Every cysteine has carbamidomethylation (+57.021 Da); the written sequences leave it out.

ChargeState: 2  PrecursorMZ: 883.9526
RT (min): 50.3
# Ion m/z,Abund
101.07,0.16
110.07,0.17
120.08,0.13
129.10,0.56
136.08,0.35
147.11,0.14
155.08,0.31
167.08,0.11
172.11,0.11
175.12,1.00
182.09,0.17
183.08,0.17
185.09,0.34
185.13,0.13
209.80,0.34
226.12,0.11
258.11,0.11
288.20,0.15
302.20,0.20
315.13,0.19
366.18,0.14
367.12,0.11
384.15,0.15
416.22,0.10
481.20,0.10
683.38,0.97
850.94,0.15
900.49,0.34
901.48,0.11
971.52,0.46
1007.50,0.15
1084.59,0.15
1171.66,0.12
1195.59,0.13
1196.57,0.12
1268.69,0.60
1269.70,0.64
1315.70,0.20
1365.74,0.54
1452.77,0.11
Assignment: QADSPPSLALQQQIDR 90%
PTMs: none
Monoisotopic mass: 1765.8959 Da
Mass error: -3.0 ppm
Intensity explained: 56%
Cleavages seen: 7 of 15
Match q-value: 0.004
Observed mass: 1765.891 Da
Stretches of unproven order: Q1-D3, S7-L8, L10-D15
What each peak is: 175.12 y1, 683.38 y12++, 1268.69 y11, 1365.74 y12, 971.52 y8, 185.09 SP internal, 900.49 y7, 315.13 b3, 183.08 b2-NH3, 182.09 b2-H2O, 101.07 a1, 384.15 b4-H2O, 185.13 LA internal, 1171.66 y10, 1452.77 y13, 172.11 a2, 167.08 SP-H2O internal, 481.20 b5-H2O

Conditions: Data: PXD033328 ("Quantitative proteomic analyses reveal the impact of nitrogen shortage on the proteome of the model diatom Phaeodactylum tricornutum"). Taxonomy: Phaeodactylum tricornutum. Experimental condition: strain: Pt1 CCMP2561; material: cells; time: 7 days. The proteins were cleaved with trypsin. Instrument and fragmentation method: Q Exactive HF, HCD.